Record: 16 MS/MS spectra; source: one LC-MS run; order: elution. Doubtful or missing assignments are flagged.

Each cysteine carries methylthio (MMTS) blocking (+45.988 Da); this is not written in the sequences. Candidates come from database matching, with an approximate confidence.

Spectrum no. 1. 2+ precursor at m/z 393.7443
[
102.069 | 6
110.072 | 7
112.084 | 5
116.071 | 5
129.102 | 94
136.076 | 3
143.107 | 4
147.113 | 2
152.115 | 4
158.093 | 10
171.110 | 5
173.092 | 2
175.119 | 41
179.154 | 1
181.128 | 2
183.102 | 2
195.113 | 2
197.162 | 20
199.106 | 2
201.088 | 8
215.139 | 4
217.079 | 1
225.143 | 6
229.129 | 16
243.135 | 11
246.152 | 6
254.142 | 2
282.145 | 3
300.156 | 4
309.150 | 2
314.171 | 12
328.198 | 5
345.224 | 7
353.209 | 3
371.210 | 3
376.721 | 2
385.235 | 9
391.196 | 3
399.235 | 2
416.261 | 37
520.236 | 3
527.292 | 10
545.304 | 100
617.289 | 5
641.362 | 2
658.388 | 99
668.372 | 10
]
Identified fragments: {"y(1)": 175.119, "y(3)": 345.224, "y(4)": 416.261, "y(5)": 545.304, "y(6)": 658.388, "y(1)-NH3": 158.093, "y(2)-NH3": 229.129, "y(3)-NH3": 328.198, "y(4)-NH3": 399.235, "y(5)-H2O": 527.292, "y(6)-NH3": 641.362, "precursor-NH3++": 385.235, "int. EA-CO": 173.092, "int. EA": 201.088, "int. LE-CO": 215.139, "int. LE": 243.135, "int. EAV-H2O": 282.145, "int. EAV": 300.156, "int. LEA": 314.171}
Plausible peptides:
#1 KLEAVAR [0.99]

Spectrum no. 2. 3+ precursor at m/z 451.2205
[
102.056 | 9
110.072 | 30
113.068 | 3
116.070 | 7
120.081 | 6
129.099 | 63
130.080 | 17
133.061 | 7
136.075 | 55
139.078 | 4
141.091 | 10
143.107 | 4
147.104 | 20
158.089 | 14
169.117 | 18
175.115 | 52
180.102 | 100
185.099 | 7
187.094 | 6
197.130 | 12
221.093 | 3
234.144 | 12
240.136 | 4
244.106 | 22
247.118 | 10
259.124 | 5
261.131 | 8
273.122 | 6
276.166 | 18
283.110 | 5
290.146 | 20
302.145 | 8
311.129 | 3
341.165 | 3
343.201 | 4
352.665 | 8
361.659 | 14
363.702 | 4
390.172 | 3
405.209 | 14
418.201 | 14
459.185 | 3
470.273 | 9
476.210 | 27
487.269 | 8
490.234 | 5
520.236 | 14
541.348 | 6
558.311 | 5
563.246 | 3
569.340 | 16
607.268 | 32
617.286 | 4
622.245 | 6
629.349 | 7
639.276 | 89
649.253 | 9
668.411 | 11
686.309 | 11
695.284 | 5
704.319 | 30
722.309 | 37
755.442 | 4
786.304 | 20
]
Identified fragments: {"y(2)": 276.166, "y(3)": 405.209, "y(4)": 520.236, "y(5)": 607.268, "y(6)": 704.319, "y(6)++": 352.665, "y(6)-H2O": 686.309, "Imm-E": 102.056, "Imm-Y": 136.075}
Plausible peptides:
#1 IKDQYPSDETR [0.90]

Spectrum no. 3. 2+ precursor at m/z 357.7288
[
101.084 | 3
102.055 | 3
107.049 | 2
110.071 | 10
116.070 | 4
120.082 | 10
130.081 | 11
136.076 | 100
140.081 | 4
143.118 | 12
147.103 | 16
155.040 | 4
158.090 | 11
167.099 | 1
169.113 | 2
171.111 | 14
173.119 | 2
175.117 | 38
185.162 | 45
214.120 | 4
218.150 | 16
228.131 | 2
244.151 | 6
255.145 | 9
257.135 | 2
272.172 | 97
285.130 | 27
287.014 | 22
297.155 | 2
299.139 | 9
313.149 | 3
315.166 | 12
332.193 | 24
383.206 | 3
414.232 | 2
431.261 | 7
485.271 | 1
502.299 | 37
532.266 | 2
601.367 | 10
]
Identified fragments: {"y(2)": 218.150, "y(3)": 332.193, "y(4)": 431.261, "y(5)": 502.299, "y(6)": 601.367, "y(3)-NH3": 315.166, "y(4)-NH3": 414.232, "y(5)-NH3": 485.271}
Plausible peptides:
#1 LVAVNAK [0.95]

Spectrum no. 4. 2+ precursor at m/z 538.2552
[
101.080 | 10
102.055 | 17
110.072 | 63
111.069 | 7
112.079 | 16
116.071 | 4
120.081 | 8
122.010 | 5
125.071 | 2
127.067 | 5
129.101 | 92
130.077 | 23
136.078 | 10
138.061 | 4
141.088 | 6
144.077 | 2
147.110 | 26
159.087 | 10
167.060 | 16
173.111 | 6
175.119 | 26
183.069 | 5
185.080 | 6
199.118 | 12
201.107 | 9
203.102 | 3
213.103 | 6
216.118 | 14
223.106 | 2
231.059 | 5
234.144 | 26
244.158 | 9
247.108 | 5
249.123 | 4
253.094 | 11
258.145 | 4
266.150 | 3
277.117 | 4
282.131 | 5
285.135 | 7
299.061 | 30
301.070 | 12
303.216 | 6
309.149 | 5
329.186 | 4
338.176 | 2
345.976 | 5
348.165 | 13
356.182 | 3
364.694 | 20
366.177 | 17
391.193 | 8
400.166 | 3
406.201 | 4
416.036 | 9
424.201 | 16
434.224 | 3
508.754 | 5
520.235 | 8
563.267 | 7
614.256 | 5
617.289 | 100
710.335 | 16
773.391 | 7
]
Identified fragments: {"y(1)": 147.110, "y(2)": 234.144, "y(4)": 434.224, "y(5)": 563.267, "y(6)": 710.335, "y(7)++": 424.201, "b(3)": 366.177, "y(1)-H2O": 129.101, "b(3)-H2O": 348.165, "Imm-E": 102.055, "Imm-H": 110.072, "Imm-F": 120.081}
Plausible peptides:
#1 LDHFEAESK [0.90]

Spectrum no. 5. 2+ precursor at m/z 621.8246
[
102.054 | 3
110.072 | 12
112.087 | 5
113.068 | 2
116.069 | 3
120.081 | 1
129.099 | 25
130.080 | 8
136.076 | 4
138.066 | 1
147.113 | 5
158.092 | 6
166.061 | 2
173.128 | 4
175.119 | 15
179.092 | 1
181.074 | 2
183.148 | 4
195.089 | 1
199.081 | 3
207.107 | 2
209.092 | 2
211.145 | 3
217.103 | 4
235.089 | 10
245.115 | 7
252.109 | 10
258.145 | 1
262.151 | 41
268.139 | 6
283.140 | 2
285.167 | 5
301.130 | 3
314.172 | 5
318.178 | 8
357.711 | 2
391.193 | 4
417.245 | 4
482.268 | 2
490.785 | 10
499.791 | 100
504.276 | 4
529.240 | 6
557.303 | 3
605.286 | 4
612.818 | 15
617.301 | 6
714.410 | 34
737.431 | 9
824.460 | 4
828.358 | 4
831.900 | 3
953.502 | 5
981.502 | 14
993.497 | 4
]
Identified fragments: {"y(1)": 175.119, "y(2)": 262.151, "y(3)": 391.193, "y(4)": 504.276, "y(6)": 714.410, "y(6)++": 357.711, "y(8)++": 499.791, "y(9)++": 557.303, "b(4)": 529.240, "b(8)": 981.502, "y(1)-NH3": 158.092, "y(8)-H2O++": 490.785, "a(1)": 102.054, "a(8)": 953.502, "precursor-H2O++": 612.818, "int. PI-CO": 183.148, "int. PI": 211.145, "int. QR": 285.167, "Imm-R-NH3": 112.087}
Plausible peptides:
#1 EDQRPIIESR [0.95]

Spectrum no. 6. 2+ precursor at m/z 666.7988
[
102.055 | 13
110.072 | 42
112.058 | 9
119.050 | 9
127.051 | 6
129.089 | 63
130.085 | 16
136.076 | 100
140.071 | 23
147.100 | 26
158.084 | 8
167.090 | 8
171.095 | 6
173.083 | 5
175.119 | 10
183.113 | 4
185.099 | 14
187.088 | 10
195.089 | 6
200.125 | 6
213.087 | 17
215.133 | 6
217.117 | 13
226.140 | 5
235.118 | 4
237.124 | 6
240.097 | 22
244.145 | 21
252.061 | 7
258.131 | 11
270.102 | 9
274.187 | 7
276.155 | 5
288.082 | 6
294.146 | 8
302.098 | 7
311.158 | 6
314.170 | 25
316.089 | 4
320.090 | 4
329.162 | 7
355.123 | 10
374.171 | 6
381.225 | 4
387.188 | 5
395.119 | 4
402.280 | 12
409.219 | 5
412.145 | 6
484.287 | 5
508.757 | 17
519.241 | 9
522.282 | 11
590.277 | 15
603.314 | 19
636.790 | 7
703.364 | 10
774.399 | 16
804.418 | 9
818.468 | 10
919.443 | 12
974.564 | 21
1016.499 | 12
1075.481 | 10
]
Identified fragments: {"y(2)": 276.155, "y(4)": 519.241, "y(5)": 590.277, "y(6)": 703.364, "y(7)": 774.399, "y(10)": 1075.481, "y(1)-NH3": 130.085, "y(3)-H2O": 387.188, "b(2)-H2O": 240.097, "b(3)-H2O": 355.123, "b(4)-H2O": 412.145, "a(1)": 102.055}
Plausible peptides:
#1 EQDGEALANEEK [0.98]

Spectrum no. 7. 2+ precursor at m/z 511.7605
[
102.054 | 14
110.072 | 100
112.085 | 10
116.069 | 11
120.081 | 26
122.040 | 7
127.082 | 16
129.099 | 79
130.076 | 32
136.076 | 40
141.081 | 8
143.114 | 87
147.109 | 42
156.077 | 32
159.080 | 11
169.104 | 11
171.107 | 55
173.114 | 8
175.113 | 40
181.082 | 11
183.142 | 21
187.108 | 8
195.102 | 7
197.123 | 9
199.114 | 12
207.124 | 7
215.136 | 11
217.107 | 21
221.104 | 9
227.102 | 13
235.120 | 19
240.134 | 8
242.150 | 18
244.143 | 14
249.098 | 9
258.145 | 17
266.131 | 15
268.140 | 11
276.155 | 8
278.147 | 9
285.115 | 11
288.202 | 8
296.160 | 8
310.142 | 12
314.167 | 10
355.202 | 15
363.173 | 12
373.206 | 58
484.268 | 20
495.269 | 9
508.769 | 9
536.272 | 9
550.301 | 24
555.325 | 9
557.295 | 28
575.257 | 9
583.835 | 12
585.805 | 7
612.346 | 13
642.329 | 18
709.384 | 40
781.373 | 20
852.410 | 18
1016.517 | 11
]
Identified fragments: {"y(2)": 276.155, "y(3)": 373.206, "y(4)": 536.272, "y(7)": 781.373, "y(8)": 852.410, "b(3)": 242.150, "y(2)-H2O": 258.145, "Imm-E": 102.054, "Imm-Y": 136.076}
Plausible peptides:
#1 GLAASSYPEK [0.90]

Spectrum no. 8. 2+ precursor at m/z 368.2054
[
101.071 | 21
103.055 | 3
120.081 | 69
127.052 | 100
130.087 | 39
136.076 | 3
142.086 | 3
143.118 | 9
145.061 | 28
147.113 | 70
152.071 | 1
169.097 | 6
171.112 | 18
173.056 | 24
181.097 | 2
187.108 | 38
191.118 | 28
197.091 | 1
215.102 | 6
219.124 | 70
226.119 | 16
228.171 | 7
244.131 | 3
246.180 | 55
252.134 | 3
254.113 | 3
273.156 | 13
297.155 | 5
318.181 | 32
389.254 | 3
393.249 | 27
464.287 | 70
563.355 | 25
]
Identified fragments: {"y(1)": 147.113, "y(2)": 246.180, "y(3)": 393.249, "y(4)": 464.287, "y(5)": 563.355, "b(2)": 173.056, "y(1)-NH3": 130.087, "y(2)-H2O": 228.171, "b(3)-H2O": 254.113, "a(2)": 145.061, "a(3)": 244.131, "int. VA-CO": 143.118, "int. VA": 171.112, "int. DV-CO": 187.108, "int. DV": 215.102, "int. VAF": 318.181, "Imm-F": 120.081}
Plausible peptides:
#1 GDVAFVK [0.90]

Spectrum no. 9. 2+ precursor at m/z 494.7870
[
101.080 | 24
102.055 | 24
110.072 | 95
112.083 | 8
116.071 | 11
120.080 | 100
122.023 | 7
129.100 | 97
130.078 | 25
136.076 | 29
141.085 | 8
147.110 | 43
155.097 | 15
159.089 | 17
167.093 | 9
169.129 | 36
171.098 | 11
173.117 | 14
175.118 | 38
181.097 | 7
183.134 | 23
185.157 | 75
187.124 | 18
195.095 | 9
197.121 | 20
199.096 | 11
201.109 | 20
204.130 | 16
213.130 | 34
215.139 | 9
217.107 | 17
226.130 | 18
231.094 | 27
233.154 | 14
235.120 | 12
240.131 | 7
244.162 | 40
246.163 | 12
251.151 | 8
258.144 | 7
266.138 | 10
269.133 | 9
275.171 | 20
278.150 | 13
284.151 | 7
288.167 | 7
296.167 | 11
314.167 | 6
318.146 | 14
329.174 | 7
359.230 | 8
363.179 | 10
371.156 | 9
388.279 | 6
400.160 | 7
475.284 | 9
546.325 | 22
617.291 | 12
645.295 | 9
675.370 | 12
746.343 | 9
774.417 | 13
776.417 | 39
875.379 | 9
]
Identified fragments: {"y(2)": 204.130, "y(3)": 275.171, "y(5)": 475.284, "y(6)": 546.325, "y(7)": 675.370, "y(8)": 776.417, "y(3)-NH3": 258.144, "Imm-E": 102.055}
Plausible peptides:
#1 VLTEASIAGK [0.90]

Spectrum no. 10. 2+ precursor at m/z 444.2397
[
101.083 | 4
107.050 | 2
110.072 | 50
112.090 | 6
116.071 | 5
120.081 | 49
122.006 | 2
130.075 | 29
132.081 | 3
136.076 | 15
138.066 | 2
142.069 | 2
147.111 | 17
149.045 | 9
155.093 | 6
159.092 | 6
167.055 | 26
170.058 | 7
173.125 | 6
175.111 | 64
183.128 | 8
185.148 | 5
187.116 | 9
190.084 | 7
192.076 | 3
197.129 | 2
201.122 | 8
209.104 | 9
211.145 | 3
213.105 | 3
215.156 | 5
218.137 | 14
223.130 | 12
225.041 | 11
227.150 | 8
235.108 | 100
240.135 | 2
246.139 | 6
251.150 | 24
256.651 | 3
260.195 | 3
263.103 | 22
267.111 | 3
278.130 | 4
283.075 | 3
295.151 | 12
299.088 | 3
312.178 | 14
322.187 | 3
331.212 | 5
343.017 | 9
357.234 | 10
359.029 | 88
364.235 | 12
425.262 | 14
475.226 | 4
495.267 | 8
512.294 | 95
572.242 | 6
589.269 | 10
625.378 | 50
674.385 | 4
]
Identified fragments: {"y(2)": 312.178, "y(3)": 425.262, "y(4)": 512.294, "y(4)++": 256.651, "y(5)": 625.378, "b(2)": 263.103, "y(2)-NH3": 295.151, "y(4)-NH3": 495.267, "a(2)": 235.108, "int. IS": 201.122, "int. LH": 251.150, "Imm-H": 110.072, "Imm-F": 120.081}
Plausible peptides:
#1 DFISLHR [0.50]
#2 anything else [0.50]

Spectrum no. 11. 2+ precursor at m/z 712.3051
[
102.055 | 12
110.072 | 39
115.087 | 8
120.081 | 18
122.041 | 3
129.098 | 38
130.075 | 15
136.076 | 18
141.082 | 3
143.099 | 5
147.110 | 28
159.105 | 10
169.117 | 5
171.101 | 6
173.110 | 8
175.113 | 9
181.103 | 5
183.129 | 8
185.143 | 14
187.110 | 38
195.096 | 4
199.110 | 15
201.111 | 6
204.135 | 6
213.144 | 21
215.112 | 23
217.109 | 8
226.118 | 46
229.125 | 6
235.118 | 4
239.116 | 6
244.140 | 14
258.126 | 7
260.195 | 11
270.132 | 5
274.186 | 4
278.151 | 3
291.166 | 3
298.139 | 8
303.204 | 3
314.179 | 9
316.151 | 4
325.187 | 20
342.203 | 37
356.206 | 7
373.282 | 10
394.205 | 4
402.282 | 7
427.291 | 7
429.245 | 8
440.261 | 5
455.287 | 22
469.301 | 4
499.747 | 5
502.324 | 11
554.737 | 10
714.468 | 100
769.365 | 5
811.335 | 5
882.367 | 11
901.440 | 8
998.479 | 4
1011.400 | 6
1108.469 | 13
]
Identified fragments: {"y(7)": 811.335, "y(8)": 882.367, "y(9)": 1011.400, "y(10)": 1108.469, "y(10)++": 554.737, "b(3)": 316.151, "b(3)-H2O": 298.139, "a(2)": 187.110, "Imm-E": 102.055}
Plausible peptides:
#1 DVTPEATEAVCDK [0.65]
#2 anything else [0.35]

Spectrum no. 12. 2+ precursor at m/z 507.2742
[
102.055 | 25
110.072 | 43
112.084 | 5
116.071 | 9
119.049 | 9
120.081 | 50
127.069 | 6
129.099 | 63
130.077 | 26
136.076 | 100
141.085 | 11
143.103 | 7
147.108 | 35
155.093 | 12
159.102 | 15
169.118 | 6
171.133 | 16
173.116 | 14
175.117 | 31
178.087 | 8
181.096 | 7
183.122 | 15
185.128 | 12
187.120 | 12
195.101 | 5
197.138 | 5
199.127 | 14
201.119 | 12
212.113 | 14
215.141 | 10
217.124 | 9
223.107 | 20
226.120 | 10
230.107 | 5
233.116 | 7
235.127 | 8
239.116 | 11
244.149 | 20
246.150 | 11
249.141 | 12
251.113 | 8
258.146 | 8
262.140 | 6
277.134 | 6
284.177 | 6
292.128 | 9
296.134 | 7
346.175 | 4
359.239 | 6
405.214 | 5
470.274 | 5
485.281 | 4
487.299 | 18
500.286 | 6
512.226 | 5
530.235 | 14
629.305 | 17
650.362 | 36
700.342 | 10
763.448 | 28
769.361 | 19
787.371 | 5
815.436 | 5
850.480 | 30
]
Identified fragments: {"y(1)": 175.117, "y(3)": 359.239, "y(4)": 487.299, "y(4)++": 244.149, "y(5)": 650.362, "y(6)": 763.448, "y(7)": 850.480, "y(4)-NH3": 470.274, "b(3)-H2O": 346.175, "a(2)": 223.107, "int. LYQ": 405.214, "Imm-Y": 136.076}
Plausible peptides:
#1 YSLYQIAR [0.95]

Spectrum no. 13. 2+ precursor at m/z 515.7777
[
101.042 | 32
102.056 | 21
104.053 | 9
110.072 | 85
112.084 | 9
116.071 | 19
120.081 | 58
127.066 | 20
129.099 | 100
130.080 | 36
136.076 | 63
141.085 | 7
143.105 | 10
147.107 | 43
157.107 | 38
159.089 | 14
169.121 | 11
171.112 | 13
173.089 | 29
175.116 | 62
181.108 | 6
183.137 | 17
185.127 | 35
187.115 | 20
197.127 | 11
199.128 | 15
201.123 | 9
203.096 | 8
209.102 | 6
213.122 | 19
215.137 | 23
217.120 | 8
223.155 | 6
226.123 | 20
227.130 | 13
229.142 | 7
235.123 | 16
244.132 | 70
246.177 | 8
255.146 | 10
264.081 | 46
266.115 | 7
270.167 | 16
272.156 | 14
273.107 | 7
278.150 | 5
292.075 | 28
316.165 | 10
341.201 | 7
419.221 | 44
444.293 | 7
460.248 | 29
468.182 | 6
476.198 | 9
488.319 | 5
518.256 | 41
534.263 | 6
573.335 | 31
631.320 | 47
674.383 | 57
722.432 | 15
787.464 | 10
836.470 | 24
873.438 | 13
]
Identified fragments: {"y(1)": 175.116, "y(4)": 460.248, "y(5)": 573.335, "y(6)": 674.383, "y(7)": 787.464, "y(1)-H2O": 157.107}
Plausible peptides:
#1 GDALTLGLDR [0.80]
#2 anything else [0.20]

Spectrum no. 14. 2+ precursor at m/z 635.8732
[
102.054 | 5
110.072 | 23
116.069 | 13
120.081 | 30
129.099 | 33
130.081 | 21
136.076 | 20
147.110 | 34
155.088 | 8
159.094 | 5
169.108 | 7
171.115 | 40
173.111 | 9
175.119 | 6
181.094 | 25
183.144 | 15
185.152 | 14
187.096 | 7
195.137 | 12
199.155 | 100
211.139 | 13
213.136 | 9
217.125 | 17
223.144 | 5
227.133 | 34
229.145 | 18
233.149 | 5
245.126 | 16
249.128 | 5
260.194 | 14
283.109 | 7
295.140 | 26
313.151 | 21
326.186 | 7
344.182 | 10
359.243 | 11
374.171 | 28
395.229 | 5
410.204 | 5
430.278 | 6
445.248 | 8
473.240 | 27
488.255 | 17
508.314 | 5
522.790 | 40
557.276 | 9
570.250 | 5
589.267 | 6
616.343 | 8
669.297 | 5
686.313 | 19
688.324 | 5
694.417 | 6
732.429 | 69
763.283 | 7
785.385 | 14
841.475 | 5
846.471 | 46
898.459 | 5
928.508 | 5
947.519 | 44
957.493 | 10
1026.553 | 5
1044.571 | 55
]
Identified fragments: {"y(2)": 260.194, "y(6)": 732.429, "y(7)": 846.471, "y(8)": 947.519, "y(9)": 1044.571, "y(9)++": 522.790, "y(9)-H2O": 1026.553, "int. PTN-H2O": 295.140, "int. PTN": 313.151, "int. PFE": 374.171, "int. PTNP": 410.204, "int. PFEV": 473.240, "int. PTNPFE": 686.313, "Imm-E": 102.054, "Imm-F": 120.081}
Plausible peptides:
#1 LLPTNPFEVLK [0.95]

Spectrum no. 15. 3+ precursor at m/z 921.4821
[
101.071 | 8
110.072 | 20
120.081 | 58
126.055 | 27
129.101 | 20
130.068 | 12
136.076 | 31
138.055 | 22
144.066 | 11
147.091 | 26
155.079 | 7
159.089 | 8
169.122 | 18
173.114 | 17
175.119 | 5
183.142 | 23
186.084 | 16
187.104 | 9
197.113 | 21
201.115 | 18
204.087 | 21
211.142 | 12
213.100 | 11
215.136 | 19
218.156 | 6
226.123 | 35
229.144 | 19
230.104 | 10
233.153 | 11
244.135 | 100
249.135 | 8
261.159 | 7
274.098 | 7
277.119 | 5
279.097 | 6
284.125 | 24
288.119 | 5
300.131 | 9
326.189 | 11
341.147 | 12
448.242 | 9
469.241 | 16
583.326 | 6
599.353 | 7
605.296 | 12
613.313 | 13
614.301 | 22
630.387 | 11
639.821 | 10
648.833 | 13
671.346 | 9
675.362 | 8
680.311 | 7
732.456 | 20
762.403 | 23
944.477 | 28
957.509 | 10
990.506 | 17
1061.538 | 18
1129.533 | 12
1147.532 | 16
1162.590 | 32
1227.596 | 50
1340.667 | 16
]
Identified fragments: {"y(4)": 448.242, "y(6)": 675.362, "y(7)": 762.403, "y(9)": 990.506, "y(10)": 1061.538, "y(11)": 1162.590, "b(5)": 599.353, "b(9)": 944.477, "b(12)": 1227.596, "b(12)++": 614.301, "b(13)": 1340.667, "y(1)-H2O": 129.101, "b(12)-H2O++": 605.296, "int. PAD": 284.125, "int. TAD": 288.119, "Imm-F": 120.081}
Plausible peptides:
#1 RLSLEGSNSPADIFITADISNLTEAK [0.90]

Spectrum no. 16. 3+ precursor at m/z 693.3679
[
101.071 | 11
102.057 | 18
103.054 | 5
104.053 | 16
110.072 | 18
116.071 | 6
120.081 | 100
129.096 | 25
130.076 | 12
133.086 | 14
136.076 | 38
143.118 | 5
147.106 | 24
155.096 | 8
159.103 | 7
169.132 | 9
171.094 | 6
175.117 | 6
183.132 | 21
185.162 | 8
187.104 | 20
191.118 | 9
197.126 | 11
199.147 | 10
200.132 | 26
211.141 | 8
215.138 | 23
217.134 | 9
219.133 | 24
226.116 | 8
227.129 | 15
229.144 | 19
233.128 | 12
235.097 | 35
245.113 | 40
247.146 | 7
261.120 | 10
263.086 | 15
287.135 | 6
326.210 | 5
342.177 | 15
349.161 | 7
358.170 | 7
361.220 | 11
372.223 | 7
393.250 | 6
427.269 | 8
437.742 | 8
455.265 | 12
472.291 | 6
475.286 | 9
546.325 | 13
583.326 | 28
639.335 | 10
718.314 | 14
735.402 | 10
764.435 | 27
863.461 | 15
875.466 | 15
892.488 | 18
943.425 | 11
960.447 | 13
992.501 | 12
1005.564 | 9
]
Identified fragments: {"y(4)": 475.286, "y(5)": 546.325, "y(7)": 764.435, "y(8)": 892.488, "y(9)": 1005.564, "b(2)": 247.146, "b(6)": 718.314, "b(8)": 960.447, "y(4)-H2O++": 229.144, "y(8)-NH3": 875.466, "y(8)-H2O++": 437.742, "b(8)-NH3": 943.425, "int. ANT": 287.135, "int. NNL": 342.177, "Imm-Q": 101.071, "Imm-F": 120.081}
Plausible peptides:
#1 FVNENNLELLQAFANTLK [0.90]

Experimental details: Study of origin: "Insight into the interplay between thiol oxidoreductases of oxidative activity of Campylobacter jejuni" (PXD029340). Organism(s): Campylobacter jejuni subsp. jejuni 81116. Sample details: strain: 81116; genome: CP000814; material: cells; extract: periplasmic proteins (osmotic shock, TCA precipitation); medium: BHI with 5% fetal bovine serum; time: 16-18 h; setting: microaerobic, 37 °C. Proteins were proteolysed with trypsin. Instrument: Q Exactive.